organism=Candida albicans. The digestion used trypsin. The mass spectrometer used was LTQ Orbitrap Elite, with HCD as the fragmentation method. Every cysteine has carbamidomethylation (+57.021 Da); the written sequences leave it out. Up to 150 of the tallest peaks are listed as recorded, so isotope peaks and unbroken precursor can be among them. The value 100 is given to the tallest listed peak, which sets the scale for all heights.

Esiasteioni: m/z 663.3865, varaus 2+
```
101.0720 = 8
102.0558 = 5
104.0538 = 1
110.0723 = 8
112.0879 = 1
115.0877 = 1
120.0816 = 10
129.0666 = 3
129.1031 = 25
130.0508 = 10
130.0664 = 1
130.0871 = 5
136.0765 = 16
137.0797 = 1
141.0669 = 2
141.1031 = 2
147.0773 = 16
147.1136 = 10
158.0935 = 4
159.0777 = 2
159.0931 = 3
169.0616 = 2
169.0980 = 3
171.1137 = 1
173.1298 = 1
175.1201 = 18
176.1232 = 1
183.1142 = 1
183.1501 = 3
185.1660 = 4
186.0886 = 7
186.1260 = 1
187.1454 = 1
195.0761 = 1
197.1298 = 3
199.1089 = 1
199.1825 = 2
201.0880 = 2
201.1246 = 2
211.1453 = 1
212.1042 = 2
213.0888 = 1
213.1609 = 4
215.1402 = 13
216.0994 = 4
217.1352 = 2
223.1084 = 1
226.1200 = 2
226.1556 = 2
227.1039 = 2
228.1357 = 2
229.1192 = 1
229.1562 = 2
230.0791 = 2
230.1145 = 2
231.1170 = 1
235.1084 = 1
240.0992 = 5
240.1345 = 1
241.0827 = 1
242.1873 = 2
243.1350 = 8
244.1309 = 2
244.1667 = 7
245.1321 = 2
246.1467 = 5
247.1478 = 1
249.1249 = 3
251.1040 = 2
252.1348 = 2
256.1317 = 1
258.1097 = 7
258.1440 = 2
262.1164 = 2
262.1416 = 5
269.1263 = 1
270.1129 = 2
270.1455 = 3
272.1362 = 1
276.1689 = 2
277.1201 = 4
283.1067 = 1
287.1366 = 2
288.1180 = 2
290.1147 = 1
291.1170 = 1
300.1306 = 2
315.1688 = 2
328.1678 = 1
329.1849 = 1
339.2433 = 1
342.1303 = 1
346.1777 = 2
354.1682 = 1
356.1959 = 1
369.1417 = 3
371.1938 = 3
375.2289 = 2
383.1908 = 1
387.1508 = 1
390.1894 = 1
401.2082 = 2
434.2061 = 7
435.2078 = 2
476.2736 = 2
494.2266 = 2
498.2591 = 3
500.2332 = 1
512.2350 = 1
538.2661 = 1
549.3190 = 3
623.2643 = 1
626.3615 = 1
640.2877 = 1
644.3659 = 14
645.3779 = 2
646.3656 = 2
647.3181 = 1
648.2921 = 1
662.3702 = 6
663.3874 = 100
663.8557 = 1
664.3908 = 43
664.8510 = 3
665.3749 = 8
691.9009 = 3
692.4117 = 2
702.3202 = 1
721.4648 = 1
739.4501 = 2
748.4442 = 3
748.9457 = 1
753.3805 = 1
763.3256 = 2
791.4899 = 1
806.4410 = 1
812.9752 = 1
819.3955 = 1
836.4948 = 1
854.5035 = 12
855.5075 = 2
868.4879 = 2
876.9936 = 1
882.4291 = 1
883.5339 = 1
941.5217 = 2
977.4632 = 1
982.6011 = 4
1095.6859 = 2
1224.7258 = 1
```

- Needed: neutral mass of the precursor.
  Evaluating 2 × (m/z − 1.00728) gives 1324.758 Da.

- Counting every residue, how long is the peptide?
  12 amino acid residues.

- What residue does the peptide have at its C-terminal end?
  It is lysine (K).

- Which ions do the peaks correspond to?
  102.0558,E immonium
129.1031,y1-H2O
130.0871,y1-NH3
147.1136,y1
213.0888,b2-H2O
244.1309,y2-H2O
262.1416,y2
375.2289,y3
476.2736,y4
626.3615,y6-H2O
644.3659,y6
663.3874,p++
836.4948,y8-H2O
854.5035,y8
855.5075,y8 M+1
982.6011,y9
1095.6859,y10
1224.7258,y11

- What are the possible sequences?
  TEIKPIPATIDK
Confidence in the match: fairly high